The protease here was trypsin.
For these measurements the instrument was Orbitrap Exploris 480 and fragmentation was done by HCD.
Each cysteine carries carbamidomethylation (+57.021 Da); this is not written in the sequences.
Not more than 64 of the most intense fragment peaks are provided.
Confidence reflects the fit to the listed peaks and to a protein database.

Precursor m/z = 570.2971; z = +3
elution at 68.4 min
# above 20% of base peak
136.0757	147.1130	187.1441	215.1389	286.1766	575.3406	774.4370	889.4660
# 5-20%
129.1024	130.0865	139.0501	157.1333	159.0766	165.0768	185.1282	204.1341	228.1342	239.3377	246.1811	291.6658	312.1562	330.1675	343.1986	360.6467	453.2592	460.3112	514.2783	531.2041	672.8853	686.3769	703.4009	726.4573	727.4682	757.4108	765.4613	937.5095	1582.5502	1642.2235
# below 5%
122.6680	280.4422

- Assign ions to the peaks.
  147.1130 [y1] | 246.1811 [y2] | 460.3112 [y4] | 575.3406 [y5] | 703.4009 [y6] | 774.4370 [y7] | 889.4660 [y8] | 215.1389 [b2] | 286.1766 [b3] | 129.1024 [y1-18] | 130.0865 [y1-17] | 686.3769 [y6-17] | 343.1986 [y6-18^2] | 757.4108 [y7-17] | 187.1441 [a2] | 157.1333 [internal LA-28] | 185.1282 [internal LA] | 228.1342 [internal IN] | 312.1562 [internal DTI-18] | 330.1675 [internal DTI] | 136.0757 [immonium Y]

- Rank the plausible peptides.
  TLAINSGYDAQDTIVK
P(correct): 99%
Also possible: -

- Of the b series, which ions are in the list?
  b2 and b3.

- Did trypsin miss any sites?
  Zero.